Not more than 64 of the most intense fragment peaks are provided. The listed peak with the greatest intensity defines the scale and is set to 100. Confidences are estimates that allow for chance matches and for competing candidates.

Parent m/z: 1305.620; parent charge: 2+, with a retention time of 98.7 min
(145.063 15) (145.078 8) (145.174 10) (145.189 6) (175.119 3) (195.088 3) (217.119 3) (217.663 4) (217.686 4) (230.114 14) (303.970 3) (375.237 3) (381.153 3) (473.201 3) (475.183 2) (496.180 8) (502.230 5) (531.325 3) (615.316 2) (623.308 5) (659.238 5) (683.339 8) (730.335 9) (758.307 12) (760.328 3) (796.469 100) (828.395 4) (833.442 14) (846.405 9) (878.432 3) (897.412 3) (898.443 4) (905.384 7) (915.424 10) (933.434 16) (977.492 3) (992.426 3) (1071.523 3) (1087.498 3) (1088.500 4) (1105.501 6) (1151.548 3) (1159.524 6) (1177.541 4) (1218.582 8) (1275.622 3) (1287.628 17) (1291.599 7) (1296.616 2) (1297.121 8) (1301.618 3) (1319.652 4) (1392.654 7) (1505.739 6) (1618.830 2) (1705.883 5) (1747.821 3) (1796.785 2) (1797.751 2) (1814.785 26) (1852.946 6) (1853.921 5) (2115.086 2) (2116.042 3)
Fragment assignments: 175.119 y1 +R, 375.237 y3 +SL, 531.325 y5 +GV, 796.469 y8 +PPA, 1071.523 y10 +C[Carbamidomethyl]D, 1291.599 y12 +GY, 1392.654 y13 +T, 1505.739 y14 +L, 1618.830 y15 +L, 1705.883 y16 +S, 1852.946 y17 +F, 2115.086 y19 +YV, 195.088 b2 +HG, 381.153 b4 +GE, 496.180 b5 +D, 659.238 b6 +Y, 758.307 b7 +V, 905.384 b8 +F, 992.426 b9 +S, 1105.501 b10 +L, 1218.582 b11 +L, 1319.652 b12 +T, 1814.785 b16, 1087.498 b10-H2O, 1301.618 b12-H2O, 1796.785 b16-H2O, 1296.616 prec-H2O 2+, 1297.121 prec-NH3 2+, 1088.500 b10-H2O M+1
Candidate peptides:
#1 HGGEDYVFSLLTGYC[Carbamidomethyl]DPPAGVSLR, 0.99
Modified residues: carbamidomethylation on C15
Matched intensity: 54%
Bond coverage: 15 of 23
Protein match: Cytochrome c1, heme protein, mitochondrial (cyc1, Q3B7R0)
Precursor neutral mass: 2609.225 Da
Residues the ladder does not order: H1-G2, G3-E4, G13-Y14, C15-D16, P17-A19, G20-V21, S22-L23

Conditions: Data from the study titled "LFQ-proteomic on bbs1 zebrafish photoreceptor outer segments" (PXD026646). The sample material stems from Danio rerio. Conditions of this sample: material: photoreceptor outer segments (retina); genotype: bbs1 knockout; time: adult, 5 months; extract: sucrose gradient enriched outer segments. The protein sample was treated with trypsin for digestion. MS instrument: Q Exactive HF | fragmentation: HCD.